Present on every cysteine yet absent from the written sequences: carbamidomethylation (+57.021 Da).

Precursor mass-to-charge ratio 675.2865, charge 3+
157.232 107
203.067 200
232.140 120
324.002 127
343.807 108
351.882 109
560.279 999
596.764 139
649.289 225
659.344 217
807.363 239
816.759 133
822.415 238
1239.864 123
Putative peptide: SDSPGLDSQNSEASSQDSGR
Match probability: 0.60
Precursor neutral mass: 2022.838 Da
Interpreted peaks: y2 = 232.140 | y6 = 649.289 | y8 = 807.363 | b2 = 203.067

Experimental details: Taxonomy: Caenorhabditis elegans. RNA pulldown study to find proteins that read 5-methylcytosine (m5C) and its oxidised derivatives (hm5C, hm5Cm, f5C) in C. elegans. Biotinylated RNA baits carrying modified cytosines in single-strand, double-strand and loop contexts were incubated with whole-worm lysates from gravid adults, with beads-only and unmodified-C baits as controls, in biological triplicate. The proteins were cleaved with trypsin. For these measurements the instrument was Q Exactive. Fragment m/z values are singly charged equivalents where a charge could be assigned, and as recorded otherwise.